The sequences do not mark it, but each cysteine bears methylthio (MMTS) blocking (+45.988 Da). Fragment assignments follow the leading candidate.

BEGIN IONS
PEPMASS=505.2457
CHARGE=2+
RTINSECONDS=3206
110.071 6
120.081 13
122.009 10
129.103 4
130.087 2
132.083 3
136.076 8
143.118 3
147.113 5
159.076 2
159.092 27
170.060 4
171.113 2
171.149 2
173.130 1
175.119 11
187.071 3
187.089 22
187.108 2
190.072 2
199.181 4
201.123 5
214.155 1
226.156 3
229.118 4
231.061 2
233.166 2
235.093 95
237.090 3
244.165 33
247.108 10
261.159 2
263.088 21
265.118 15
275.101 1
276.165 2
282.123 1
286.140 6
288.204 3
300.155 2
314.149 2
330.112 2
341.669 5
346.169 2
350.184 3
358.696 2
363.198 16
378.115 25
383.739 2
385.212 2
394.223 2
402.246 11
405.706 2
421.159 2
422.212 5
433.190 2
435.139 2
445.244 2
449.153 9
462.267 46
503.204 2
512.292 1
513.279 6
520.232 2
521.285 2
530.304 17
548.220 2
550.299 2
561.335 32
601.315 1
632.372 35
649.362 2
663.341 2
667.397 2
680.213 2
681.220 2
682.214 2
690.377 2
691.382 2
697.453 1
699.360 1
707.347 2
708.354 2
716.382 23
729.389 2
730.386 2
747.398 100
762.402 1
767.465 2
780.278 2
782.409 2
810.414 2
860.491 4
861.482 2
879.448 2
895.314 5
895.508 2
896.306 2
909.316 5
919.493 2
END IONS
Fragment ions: 122.009 (a1) | 143.118 (int(AV-CO)) | 159.076 (int(DA-CO)) | 171.113 (int(AV)) | 175.119 (y1) | 187.071 (int(DA)) | 187.108 (int(VS)) | 201.123 (int(LD-CO)) | 229.118 (int(LD)) | 235.093 (a2) | 263.088 (b2) | 276.165 (y2) | 286.140 (int(DAV)) | 300.155 (int(LDA)) | 346.169 (y3-NH3) | 363.198 (y3) | 378.115 (b3) | 421.159 (a4) | 445.244 (y4-NH3) | 449.153 (b4) | 462.267 (y4) | 548.220 (b5) | 561.335 (y5) | 632.372 (y6) | 729.389 (y7-H2O) | 747.398 (y7)
Sequence: CLDAVVSTR
Reliability: 0.99
Explained intensity: 57%
From protein: Cullin-associated NEDD8-dissociated protein 1 (Cand1, P97536)
Protein's organism: Rattus norvegicus
Precursor neutral mass: 1008.477 Da

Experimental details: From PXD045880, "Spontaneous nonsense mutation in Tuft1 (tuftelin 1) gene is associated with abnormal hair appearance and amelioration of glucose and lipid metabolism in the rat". The sample was obtained from Rattus norvegicus. Sample conditions: strain: BXH6 recombinant inbred; material: liver; genotype: Tuft1 nonsense mutant. The proteins underwent trypsin digestion. The fragmentation method was HCD, and the measurements were made on Orbitrap Exploris 480.